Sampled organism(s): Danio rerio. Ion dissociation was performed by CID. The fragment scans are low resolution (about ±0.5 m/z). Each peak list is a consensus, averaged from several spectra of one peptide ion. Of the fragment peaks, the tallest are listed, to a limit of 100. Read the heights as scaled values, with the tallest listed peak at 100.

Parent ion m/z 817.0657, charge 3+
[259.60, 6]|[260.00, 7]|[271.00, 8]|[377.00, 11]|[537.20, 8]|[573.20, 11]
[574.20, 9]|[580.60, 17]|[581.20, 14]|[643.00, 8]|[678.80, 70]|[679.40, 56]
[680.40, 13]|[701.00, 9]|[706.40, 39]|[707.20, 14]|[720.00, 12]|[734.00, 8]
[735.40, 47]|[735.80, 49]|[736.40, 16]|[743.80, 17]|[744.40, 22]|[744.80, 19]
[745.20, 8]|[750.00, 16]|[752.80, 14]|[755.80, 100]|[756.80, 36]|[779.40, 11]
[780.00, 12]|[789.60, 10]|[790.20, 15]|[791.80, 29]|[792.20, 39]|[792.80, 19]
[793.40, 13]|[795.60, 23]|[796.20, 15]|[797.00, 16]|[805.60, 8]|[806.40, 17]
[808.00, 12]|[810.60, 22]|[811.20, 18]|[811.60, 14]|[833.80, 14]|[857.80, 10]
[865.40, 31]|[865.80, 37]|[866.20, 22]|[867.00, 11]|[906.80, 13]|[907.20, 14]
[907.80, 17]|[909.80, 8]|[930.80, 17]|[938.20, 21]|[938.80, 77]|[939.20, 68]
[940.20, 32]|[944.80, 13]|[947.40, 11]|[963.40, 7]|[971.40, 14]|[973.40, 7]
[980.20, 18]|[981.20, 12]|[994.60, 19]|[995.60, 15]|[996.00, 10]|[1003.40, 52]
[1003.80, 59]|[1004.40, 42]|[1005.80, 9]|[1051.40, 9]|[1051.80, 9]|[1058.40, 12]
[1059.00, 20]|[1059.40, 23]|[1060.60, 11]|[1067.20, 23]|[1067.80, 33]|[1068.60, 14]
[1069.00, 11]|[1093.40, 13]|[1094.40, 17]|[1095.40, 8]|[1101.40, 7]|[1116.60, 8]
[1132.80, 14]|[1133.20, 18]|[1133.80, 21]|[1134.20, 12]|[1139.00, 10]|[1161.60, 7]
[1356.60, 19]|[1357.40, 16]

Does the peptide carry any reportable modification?
Yes. To be listed: oxidation on M7.

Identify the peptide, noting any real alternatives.
1. LAMQEFM(ox)ILPVGAQNFHEAMR	good, 90%
2. LAM(ox)QEFMILPVGAQNFHEAMR	speculative, 5%

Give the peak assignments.
- 377.00: y3+
- 573.20: b5+
- 678.80: y12++
- 735.80: y13++
- 755.80: y19+++
- 790.20: y6+
- 792.20: y14++
- 811.20: precursor-H2O+++
- 865.80: y15++
- 938.80: y16++
- 1003.80: y17++
- 1067.80: y18++
- 1093.40: b9+
- 1133.20: y19++
- 1356.60: y12+
- 1357.40: y12+ 13C